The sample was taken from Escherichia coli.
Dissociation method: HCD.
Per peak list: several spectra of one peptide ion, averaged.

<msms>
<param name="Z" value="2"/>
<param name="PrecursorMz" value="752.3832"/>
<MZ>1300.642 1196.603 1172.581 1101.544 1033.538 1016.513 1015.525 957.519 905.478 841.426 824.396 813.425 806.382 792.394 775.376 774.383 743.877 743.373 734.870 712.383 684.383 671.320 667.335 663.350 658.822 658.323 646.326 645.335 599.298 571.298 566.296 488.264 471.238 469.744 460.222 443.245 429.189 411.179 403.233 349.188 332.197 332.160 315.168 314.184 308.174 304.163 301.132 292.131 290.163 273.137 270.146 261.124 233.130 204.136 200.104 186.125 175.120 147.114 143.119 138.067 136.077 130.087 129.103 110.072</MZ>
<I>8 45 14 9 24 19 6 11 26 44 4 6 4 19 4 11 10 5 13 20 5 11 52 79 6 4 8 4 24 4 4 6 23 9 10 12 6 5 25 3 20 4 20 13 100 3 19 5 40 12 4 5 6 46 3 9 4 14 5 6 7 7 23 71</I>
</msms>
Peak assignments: 110.07 is imm H, 129.10 is y1-H2O, 130.09 is y1-NH3, 136.08 is imm Y, 143.12 is a2, 147.11 is y1, 186.13 is y2-H2O, 200.10 is internal AQ, 204.14 is y2, 233.13 is internal PY-CO, 261.12 is internal PY, 273.14 is internal HY-CO, 290.16 is b3-H2O, 292.13 is internal YQ, 301.13 is internal HY, 308.17 is b3, 314.18 is y3-H2O, 315.17 is y3-NH3, 332.16 is internal PYA, 332.20 is y3, 403.23 is y4, 429.19 is internal HYQ, 443.25 is a4, 460.22 is internal PYAQ, 469.74 is b8(2+), 471.24 is b4, 566.30 is y5, 571.30 is a5, 599.30 is b5, 646.33 is y6-NH3, 658.32 is y11-H2O(2+), 658.82 is y11-NH3(2+), 663.35 is y6, 667.34 is y11(2+), 684.38 is a6, 712.38 is b6, 743.88 is precursor-NH3(2+), 774.38 is y7-H2O, 775.38 is y7-H2O+i, 792.39 is y7, 813.43 is a7, 824.40 is b7-NH3, 841.43 is b7, 905.48 is y8, 1015.53 is y9-H2O, 1016.51 is y9-NH3, 1033.54 is y9, 1101.54 is b9, 1172.58 is b10, 1196.60 is y10, 1300.64 is b11
Sequence: GLHYQLEPYAQGK
Confidence: 0.99
Mods: none
Elemental formula: C69H102N18O20
Matched intensity: 92%
Bonds covered: 11 of 12
Residues whose order the peaks leave open: G1-L2